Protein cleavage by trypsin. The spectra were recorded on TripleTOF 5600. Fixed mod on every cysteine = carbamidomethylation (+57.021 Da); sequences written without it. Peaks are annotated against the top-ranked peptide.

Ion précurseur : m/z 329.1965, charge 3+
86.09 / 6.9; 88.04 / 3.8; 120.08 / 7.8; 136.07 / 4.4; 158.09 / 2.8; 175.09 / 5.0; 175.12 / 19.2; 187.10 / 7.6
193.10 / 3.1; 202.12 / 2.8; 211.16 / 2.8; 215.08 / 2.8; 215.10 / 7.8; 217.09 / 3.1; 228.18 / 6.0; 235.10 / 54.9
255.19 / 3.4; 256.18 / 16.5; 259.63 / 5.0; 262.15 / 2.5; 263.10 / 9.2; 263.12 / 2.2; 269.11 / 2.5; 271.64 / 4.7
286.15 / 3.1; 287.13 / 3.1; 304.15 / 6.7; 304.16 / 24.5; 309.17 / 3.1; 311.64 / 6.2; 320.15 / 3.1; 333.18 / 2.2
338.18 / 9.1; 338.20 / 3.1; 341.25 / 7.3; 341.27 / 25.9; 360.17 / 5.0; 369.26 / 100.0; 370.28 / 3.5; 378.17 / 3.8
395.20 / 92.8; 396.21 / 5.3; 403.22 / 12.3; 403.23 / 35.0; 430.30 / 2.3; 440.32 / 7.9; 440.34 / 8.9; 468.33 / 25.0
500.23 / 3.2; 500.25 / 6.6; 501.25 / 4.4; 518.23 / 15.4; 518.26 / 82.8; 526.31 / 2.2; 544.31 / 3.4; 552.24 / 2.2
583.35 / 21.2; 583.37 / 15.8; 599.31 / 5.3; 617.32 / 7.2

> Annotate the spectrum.
175.12 y_1; 304.16 y_2; 403.23 y_3; 202.12 y_3++; 518.26 y_4; 259.63 y_4++; 617.32 y_5; 309.17 y_5++; 256.18 b_2; 369.26 b_3; 468.33 b_4; 583.35 b_5; 158.09 y_1-NH3; 286.15 y_2-H2O; 500.25 y_4-H2O; 599.31 y_5-H2O; 120.08 b_2-NH3++; 228.18 a_2; 341.27 a_3; 215.10 internal VD; 86.09 L/I immonium

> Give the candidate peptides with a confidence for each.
{"RVLVDVER": 0.99}

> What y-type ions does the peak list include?
y1, y2, y3, y4 and y5.

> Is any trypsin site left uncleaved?
The sequence shows 1: after R1.

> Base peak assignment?
m/z 369.26 is b_3: the first 3 residues (RVL), charge 1+.

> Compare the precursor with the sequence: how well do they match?
Referenced to the computed m/z of 329.1978, the error is -4.0 ppm.